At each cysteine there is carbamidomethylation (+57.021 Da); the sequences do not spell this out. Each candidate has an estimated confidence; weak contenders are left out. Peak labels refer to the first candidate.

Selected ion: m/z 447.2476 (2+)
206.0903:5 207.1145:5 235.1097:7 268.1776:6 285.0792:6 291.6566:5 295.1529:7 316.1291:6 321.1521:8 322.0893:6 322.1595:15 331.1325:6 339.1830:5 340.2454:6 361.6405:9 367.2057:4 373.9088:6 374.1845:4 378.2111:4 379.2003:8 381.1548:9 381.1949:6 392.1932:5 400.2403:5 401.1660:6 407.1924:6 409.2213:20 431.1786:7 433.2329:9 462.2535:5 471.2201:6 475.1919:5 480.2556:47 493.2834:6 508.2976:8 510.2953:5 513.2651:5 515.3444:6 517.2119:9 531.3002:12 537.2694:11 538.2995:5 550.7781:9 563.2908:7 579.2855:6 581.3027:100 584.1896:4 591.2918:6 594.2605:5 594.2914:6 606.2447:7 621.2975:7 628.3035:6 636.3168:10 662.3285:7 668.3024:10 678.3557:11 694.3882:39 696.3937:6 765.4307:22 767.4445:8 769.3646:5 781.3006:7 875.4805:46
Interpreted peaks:
409.2213 y(3)
480.2556 y(4)
581.3027 y(5)
694.3882 y(6)
765.4307 y(7)
321.1521 y(2)-NH3
392.1932 y(3)-NH3
563.2908 y(5)-H2O
339.1830 y(6)-NH3^2
538.2995 b(6)-H2O
407.1924 internal TAAY
First choice: QAITAAYR
P(correct): 99%
Chemical formula: C39H64N12O12 | Theoretical neutral mass: 892.4767 Da | Error: +4.5 ppm | Explained intensity: 40% | Cleavages seen: 5 of 7 | From protein: Bifunctional protein PutA (BruAb2_0509, Q578K6) | Position in protein: 28-35 | Measured neutral mass: 892.481 Da | Order not fixed by the main ion series: A6-R8

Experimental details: The biological material was derived from Brucella abortus. Sample details: material: cell lysate; extract: Strep-tag affinity pull-down of MpcA (MagStrep XT beads). The sample was digested using trypsin. Analysis was carried out on timsTOF Pro.